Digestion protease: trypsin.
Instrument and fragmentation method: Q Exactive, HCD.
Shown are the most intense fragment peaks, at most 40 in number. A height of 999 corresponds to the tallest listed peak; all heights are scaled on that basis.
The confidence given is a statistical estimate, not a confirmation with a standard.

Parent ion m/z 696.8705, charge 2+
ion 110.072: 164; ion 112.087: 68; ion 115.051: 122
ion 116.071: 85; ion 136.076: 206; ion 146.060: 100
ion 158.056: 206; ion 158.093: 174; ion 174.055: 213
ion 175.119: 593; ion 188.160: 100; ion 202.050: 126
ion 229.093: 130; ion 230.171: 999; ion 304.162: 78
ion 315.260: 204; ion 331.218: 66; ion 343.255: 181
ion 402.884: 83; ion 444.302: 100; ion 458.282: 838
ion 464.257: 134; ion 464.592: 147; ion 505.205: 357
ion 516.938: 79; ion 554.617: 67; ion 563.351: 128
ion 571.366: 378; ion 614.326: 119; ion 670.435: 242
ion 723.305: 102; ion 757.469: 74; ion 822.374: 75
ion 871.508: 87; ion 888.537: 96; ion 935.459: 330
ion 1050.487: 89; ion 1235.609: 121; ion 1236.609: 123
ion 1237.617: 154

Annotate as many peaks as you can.
175.119 = y1 +R, 304.162 = y2 +E, 723.305 = y5 +SNW[Dioxidation], 822.374 = y6 +V, 935.459 = y7 +L, 1050.487 = y8 +D, 343.255 = b1 +[TMT6plex]-L, 458.282 = b2 +D, 571.366 = b3 +L, 670.435 = b4 +V, 757.469 = b5 +S, 871.508 = b6 +N, 158.093 = y1-NH3, 505.205 = y3-NH3, 315.260 = a1, 112.087 = R-NH3 immonium, 230.171 = cleaved tag

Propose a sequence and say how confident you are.
[TMT6plex]-LDLVSNW[Dioxidation]ER
Confidence: 90%

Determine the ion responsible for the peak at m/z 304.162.
The peak at m/z 304.162 is the ion y2, which here means the last 2 residues (ER), charge 1+.

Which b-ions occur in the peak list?
b1, b2, b3, b4, b5 and b6.